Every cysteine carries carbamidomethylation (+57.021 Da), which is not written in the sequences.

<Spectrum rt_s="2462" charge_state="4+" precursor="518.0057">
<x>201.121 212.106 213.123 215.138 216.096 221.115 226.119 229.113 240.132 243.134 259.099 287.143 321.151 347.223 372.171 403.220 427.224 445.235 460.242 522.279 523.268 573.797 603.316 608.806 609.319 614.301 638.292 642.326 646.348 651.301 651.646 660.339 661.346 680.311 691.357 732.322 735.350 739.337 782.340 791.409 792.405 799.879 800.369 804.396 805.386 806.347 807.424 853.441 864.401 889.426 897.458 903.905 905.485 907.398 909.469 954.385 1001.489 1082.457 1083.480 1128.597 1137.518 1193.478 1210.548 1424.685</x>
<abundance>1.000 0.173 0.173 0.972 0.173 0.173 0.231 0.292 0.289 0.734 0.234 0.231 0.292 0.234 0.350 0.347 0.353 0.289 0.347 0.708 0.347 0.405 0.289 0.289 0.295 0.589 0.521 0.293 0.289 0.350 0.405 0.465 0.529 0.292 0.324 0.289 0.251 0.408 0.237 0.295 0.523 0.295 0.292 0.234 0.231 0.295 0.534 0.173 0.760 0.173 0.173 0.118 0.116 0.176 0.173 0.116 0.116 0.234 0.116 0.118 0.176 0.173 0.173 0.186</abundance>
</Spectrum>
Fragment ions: {"y5": 646.348, "y7 +QD": 889.426, "y8 2+ +R": 523.268, "y9 2+ +T": 573.797, "y10 2+ +H": 642.326, "y11 2+ +W": 735.350, "y12 2+ +E": 799.879, "y13 2+ +E": 864.401, "y14 3+ +L": 614.301, "a2": 201.121}
Interpretation: VELEEWHTRQDEQLEK [0.99]
Calculated mass: 2067.9861 Da | Precursor error: +3.6 ppm | Share of listed intensity explained: 22% | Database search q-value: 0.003 | Measured neutral mass: 2067.994 Da | Residues the ladder does not order: V1-E2, Q10-D11, E12-K16

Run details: Sample organism: Oncorhynchus mykiss. The sample: material: posterior intestinal mucosa; treatment: Yersinia ruckeri biotype 2 (A7959-11) bath exposure; time: 3 days post exposure; extract: FASP tryptic digest. Proteins were subjected to digestion with trypsin. Data were collected on TripleTOF 5600.